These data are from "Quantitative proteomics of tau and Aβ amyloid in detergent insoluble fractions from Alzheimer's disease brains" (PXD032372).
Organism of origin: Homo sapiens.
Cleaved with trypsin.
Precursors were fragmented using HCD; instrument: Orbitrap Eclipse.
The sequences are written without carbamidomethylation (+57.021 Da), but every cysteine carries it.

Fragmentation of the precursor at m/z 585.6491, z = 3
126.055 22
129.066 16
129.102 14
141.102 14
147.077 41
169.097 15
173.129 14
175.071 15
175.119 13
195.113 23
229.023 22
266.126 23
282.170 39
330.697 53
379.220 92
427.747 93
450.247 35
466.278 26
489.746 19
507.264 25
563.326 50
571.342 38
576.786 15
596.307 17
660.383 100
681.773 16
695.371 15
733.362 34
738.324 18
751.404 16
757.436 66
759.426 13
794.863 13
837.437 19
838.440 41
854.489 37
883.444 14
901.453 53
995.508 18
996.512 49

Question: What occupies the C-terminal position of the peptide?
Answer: Arginine, symbol R.

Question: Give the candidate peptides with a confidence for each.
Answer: AGHLAGPEPAPPPPPPPR
Estimated probability: 0.99

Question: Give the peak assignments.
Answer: 175.119 = y(1), 466.278 = y(4), 563.326 = y(5), 282.170 = y(5)^2, 660.383 = y(6), 330.697 = y(6)^2, 757.436 = y(7), 379.220 = y(7)^2, 854.489 = y(8), 427.747 = y(8)^2, 129.066 = b(2), 266.126 = b(3), 450.247 = b(5), 507.264 = b(6), 733.362 = b(8), 901.453 = b(10), 883.444 = b(10)-H2O, 141.102 = internal PA-CO, 169.097 = internal PA, 195.113 = internal PP